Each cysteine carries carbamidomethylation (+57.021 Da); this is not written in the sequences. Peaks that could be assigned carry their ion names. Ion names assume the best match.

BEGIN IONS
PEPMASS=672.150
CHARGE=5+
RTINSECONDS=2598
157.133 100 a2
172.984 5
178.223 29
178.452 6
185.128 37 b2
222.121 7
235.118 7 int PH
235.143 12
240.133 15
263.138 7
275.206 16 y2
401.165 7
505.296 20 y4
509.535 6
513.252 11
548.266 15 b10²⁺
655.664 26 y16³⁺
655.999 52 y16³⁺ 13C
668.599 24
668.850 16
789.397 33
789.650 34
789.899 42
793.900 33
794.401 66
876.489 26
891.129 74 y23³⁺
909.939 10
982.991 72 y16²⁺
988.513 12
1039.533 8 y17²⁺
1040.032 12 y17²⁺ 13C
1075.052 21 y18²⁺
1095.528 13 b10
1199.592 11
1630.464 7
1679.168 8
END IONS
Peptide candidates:
  AIEDEKPPTNIALPHEGLTYRFPFDTEKK, highly likely, 90%
PTMs: none | Molecular formula: C153H234N38O47 | Intensity explained: 52% | Backbone bonds with an ion: 8 of 28 | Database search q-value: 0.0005 | Protein match: Conserved membrane protein (MSMEI_0310, I7G1K3) | Residues: 139-167 | Taxon: Mycolicibacterium smegmatis

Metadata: The sample was sourced from Mycolicibacterium smegmatis. Experimental condition: material: cells; genotype: CarD-FLAG; treatment: anhydrotetracycline induction; dose: 1 ng/mL anhydrotetracycline; time: stationary phase (24 h); medium: Middlebrook 7H9 with 0.2% glycerol and 0.05% Tween 80; extract: anti-FLAG immunoprecipitation eluate. The enzyme used for digestion was trypsin. Acquisition: HCD on Orbitrap Fusion Lumos.